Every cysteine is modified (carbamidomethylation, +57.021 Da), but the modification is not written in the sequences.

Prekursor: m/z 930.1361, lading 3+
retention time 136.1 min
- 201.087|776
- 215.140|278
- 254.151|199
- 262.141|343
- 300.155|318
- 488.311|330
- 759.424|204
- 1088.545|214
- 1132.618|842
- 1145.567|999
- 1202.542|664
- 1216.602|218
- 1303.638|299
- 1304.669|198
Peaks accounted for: y2 +DK (262.141), y4 +LI (488.311), y7 +GDV (759.424), y10 +DDV (1088.545), y11 +G (1145.567), y12 +A (1216.602), y13 +S (1303.638), b2 +TL (215.140), b12 (1202.542)
Best candidate: TLASDVVNESGEVLASAGDDVGDVLIDK
ID confidence: 0.90
Precursor error: +7.3 ppm; Explained intensity: 60%; Cleavages seen: 9 of 27; Source protein: DNA-directed RNA polymerase subunit beta' (rpoC, A0AAJ5VCT3); Precursor neutral mass: 2787.386 Da; Stretches of unproven order: T1-L2, A3-E12, V13-A15, D19-V21, G22-V24, D27-K28

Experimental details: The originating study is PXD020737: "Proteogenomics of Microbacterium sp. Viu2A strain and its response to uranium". The sample was taken from Microbacterium sp. Digested with trypsin. Recorded on Q Exactive HF.